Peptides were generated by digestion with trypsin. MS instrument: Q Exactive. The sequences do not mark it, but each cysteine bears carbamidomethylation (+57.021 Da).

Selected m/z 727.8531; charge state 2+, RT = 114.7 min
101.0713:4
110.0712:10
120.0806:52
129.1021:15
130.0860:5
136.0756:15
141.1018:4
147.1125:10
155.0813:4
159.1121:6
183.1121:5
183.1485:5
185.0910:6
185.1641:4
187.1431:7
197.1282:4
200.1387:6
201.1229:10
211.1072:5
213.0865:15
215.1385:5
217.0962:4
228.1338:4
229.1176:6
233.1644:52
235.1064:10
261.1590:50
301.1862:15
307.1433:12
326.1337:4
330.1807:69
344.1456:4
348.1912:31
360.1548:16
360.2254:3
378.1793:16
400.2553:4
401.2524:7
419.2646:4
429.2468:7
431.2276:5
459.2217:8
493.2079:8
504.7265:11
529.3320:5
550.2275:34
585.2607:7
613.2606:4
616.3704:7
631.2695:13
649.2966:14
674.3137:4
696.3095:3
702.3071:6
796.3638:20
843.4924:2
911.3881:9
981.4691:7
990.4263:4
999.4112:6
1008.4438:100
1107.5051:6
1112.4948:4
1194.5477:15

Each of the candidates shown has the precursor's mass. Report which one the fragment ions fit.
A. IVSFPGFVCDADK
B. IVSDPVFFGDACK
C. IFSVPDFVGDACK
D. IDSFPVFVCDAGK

Answer: C (IFSVPDFVGDACK).

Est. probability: 99%
Peak identities: y1 at 147.11; y2 at 307.14; y3 at 378.18; y4 at 493.21; y5 at 550.23; y6 at 649.30; y7 at 796.36; y8 at 911.39; y9 at 1008.44; y9++ at 504.73; y10 at 1107.51; y11 at 1194.55; b2 at 261.16; b3 at 348.19; y1-H2O at 129.10; y1-NH3 at 130.09; y9-H2O at 990.43; b3-H2O at 330.18; b4-H2O at 429.25; a2 at 233.16; int. PD-CO at 185.09; int. VP at 197.13; int. PD at 213.09; int. FS-H2O at 217.10; int. FS at 235.11; int. PDF at 360.15; int. FSVP at 431.23; int. VPDF at 459.22; int. PDFVGD at 631.27; F immonium at 120.08